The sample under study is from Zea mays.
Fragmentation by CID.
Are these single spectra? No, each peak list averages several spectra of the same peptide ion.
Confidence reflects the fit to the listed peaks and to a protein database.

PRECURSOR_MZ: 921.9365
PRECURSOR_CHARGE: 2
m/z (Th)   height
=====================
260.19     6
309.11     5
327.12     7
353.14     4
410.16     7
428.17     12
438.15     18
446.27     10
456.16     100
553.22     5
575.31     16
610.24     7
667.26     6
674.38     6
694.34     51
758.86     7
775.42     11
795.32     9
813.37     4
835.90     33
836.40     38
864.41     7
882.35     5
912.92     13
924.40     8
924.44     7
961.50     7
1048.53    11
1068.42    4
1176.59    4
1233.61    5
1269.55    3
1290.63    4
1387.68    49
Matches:
- DGPGEPGGQSWTVEWLK	almost certain
Modified residues: none
Formula: C83H119N21O27
Bonds covered: 14 of 16
Residues the ladder does not order: P3-G4, L16-K17
Assignments: 260.19 = y2; 446.27 = y3; 575.31 = y4; 674.38 = y5; 775.42 = y6; 961.50 = y7; 1048.53 = y8; 1176.59 = y9; 1233.61 = y10; 1290.63 = y11; 1387.68 = y12; 694.34 = y12 2+; 758.86 = y13 2+; 835.90 = y15 2+; 864.41 = y16 2+; 327.12 = b4; 456.16 = b5; 553.22 = b6; 610.24 = b7; 667.26 = b8; 795.32 = b9; 882.35 = b10; 1068.42 = b11; 438.15 = b5-H2O; 428.17 = a5; 912.92 = prec-H2O 2+; 836.40 = y15 2+ M+1